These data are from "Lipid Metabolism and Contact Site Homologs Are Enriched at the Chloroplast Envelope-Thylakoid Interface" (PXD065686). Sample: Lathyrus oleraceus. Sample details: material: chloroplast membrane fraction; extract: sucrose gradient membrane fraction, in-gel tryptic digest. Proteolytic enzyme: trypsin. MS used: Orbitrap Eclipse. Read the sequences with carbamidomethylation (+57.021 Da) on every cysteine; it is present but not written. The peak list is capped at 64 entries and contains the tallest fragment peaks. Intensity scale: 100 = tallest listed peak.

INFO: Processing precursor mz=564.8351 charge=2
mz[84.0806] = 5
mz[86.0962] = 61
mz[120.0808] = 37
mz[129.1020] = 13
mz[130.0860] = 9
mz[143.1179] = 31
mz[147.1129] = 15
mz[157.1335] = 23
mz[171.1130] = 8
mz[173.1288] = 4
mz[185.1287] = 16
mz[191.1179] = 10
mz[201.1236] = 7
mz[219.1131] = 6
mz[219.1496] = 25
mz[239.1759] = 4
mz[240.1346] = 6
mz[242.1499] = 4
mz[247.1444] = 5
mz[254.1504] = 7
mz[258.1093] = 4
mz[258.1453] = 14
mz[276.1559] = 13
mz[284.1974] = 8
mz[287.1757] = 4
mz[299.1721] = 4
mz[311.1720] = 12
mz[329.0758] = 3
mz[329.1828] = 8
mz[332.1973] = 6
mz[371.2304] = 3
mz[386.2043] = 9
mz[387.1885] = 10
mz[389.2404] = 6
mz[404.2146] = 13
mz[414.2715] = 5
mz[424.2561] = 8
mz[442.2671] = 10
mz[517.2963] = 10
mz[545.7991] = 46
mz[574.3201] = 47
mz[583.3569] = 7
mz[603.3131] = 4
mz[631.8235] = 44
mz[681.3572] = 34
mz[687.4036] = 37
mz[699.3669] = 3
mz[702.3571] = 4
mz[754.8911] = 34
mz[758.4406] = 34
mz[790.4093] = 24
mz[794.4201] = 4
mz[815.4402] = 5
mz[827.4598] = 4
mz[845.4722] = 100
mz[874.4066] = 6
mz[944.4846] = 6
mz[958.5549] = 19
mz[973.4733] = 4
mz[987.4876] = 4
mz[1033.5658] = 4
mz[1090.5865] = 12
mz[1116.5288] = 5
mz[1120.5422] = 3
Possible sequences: {"GLISALGLQEK": "99%"}
Mods: none
Monoisotopic mass: 1127.6550 Da
Explained intensity: 55%
Cleavages seen: 9 of 10
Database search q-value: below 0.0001
Protein: Protoporphyrinogen oxidase (KIW84_035326, A0A9D4Y5T2)
Residues: 80-90
Observed mass: 1127.656 Da
Residues the ladder does not order: G1-L2
Ion assignments:
y8	845.4722
imm. L/I	86.0962
y5	574.3201
y6	687.4036
y7	758.4406
a2	143.1179
y9	958.5549
y1	147.1129
y2-H2O	258.1453
y2	276.1559
y1-H2O	129.1020
y3	404.2146
y3-NH3	387.1885
y4	517.2963
b5	442.2671
y1-NH3	130.0860
y3-H2O	386.2043
b5-H2O	424.2561
b2	171.1130
int(SALG)	329.1828
b3	284.1974
int(IS)	201.1236
a5	414.2715
imm. K-NH3	84.0806
y8-H2O	827.4598
int(QE)	258.1093
int(IS-CO)	173.1288
int(LQ)	242.1499
int(GLQ)	299.1721
b4	371.2304
Probable co-eluting peptide: IAFVGDGPYRVELEK (3+), giving b2 185.1287, b3 332.1973, y3 389.2404, b6 603.3131, y8 1033.5658, y9 1090.5865